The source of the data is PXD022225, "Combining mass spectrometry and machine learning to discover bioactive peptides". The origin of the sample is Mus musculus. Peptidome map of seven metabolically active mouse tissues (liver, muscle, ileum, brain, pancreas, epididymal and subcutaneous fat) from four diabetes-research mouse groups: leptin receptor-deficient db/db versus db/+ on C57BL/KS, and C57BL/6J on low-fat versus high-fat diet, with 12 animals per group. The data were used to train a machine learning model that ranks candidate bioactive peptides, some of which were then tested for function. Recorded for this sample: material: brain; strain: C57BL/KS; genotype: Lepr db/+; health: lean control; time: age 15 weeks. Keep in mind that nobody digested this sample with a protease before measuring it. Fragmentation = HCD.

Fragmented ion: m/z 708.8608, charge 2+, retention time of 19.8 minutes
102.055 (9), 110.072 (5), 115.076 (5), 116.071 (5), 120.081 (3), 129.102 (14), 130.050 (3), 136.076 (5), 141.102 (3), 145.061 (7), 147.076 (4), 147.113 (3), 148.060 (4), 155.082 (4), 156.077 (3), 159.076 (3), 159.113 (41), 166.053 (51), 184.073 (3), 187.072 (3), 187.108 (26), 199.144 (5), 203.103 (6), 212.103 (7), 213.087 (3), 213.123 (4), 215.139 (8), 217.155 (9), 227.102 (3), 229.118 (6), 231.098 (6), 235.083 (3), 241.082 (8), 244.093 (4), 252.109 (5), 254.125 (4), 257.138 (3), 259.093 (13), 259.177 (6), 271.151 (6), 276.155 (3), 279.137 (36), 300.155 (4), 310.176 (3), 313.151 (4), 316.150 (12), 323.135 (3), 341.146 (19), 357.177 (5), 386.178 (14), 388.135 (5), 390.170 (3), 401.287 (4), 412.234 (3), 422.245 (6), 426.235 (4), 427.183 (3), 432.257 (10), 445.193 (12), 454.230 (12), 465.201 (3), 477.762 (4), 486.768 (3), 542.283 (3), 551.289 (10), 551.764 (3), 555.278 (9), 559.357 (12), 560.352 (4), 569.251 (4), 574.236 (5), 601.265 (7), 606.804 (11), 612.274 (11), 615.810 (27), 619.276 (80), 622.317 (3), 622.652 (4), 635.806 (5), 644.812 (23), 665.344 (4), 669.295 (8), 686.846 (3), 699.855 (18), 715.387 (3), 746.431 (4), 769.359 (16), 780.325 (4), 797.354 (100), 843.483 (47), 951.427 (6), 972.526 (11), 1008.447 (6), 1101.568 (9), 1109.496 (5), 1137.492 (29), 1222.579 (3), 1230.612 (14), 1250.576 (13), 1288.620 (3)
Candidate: SVEEEPWKREK - 99%
Modifications: none
Calculated mass: 1415.7045 Da
Matched intensity: 32%
Bonds covered: 10 of 10
Neutral mass: 1415.707 Da
Residues the ladder does not order: none
Fragment annotation: 102.055 [E immonium]; 129.102 [y1-H2O]; 147.113 [y1]; 159.113 [a2]; 187.108 [b2]; 276.155 [y2]; 316.150 [b3]; 388.135 [int. EEE]; 412.234 [int. PWK]; 422.245 [y6 2+]; 427.183 [b4-H2O]; 432.257 [y3]; 445.193 [b4]; 477.762 [y7-H2O 2+]; 486.768 [y7 2+]; 542.283 [y8-H2O 2+]; 551.289 [y8 2+]; 560.352 [y4]; 574.236 [b5]; 606.804 [y9-H2O 2+]; 615.810 [y9 2+]; 635.806 [b10 2+]; 665.344 [y10 2+]; 699.855 [p-H2O 2+]; 746.431 [y5]; 843.483 [y6]; 972.526 [y7]; 1101.568 [y8]; 1230.612 [y9]
Likely also present: NRDPEGQPGGELM[Oxidation], charge 2, m/z 708.32; its peaks: 166.053 [y1]; 271.151 [b2]; 279.137 [y2]; 386.178 [b3]; 465.201 [y4]; 612.274 [b5]; 619.276 [y6]; 669.295 [b6]; 797.354 [b7]; 951.427 [b9]; 1008.447 [b10]; 1137.492 [b11]; 1250.576 [b12]